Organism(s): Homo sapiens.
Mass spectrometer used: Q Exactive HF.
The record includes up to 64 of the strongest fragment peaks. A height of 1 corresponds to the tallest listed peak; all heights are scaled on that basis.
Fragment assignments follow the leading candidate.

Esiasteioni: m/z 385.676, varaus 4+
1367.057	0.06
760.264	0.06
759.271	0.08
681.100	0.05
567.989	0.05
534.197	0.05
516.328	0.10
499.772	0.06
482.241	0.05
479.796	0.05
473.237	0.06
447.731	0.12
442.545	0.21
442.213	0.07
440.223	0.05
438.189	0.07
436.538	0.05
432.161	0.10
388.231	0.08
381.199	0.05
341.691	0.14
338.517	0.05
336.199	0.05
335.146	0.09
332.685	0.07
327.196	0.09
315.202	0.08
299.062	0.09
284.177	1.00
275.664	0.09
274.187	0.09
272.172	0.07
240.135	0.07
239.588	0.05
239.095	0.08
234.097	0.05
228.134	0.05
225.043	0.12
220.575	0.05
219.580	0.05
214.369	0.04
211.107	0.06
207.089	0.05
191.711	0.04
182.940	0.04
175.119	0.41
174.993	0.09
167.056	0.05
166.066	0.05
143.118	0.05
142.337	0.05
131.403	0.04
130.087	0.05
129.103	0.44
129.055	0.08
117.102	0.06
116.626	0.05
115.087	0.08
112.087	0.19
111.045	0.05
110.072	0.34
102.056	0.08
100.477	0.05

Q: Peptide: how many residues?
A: 13 residues in total.

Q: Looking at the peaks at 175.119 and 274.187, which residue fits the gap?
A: gap=99.068; residue=valine (V); residue mass=99.068

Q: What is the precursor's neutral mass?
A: 1538.675 Da, the result of (m/z minus 1.00728) times 4.

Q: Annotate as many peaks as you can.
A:
175.119,y1
274.187,y2
284.177,y4 2+
341.691,y5 2+
447.731,y7 2+
438.189,y11 3+
228.134,b2
275.664,y4-NH3 2+
332.685,y5-H2O 2+
482.241,y8-H3PO4 2+
211.107,b2-NH3
110.072,immonium H
112.087,immonium R-NH3

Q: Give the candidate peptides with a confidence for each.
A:
1. VQGGHS(+79.97)PDDHRVR (prob. 0.99)

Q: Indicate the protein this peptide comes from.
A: BCLAF1 and THRAP3 family member 3 (BCLAF3, A2AJT9), residues 134 to 146.